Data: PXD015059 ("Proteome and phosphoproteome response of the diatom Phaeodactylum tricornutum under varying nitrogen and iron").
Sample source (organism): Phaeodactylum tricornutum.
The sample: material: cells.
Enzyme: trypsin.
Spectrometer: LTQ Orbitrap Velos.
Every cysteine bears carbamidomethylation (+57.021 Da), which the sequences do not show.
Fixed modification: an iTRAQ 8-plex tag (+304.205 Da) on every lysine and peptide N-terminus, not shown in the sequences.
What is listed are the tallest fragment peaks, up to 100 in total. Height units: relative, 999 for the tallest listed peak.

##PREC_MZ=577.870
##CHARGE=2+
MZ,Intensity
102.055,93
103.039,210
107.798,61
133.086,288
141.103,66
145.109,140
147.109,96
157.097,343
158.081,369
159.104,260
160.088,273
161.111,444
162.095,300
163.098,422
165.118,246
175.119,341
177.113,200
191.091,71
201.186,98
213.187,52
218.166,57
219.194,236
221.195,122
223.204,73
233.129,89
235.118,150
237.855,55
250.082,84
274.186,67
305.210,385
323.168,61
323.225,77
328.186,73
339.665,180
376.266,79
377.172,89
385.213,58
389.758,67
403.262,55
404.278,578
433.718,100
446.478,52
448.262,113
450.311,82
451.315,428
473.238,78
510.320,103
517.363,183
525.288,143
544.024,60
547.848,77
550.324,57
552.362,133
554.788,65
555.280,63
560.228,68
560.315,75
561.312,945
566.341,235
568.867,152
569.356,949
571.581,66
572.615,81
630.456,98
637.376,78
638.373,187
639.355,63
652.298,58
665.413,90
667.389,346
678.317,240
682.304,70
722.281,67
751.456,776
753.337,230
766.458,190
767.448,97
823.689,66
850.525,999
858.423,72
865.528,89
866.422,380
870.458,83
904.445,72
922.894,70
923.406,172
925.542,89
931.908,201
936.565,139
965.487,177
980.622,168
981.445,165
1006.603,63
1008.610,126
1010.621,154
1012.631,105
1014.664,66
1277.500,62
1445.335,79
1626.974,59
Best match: VLINHVR
Assignment confidence: fairly high
PTMs: only the fixed ones; Monoisotopic mass: 1153.7238 Da; Intensity explained: 23%; Bond coverage: 5 of 6; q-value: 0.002; Neutral mass: 1153.725 Da
Fragment assignments: {"175.119": "y1", "274.186": "y2", "525.288": "y4", "638.373": "y5", "751.456": "y6", "404.278": "b1", "517.363": "b2", "630.456": "b3", "980.622": "b6", "568.867": "precursor-18(2+)", "569.356": "precursor-17(2+)", "305.210": "intact tag"}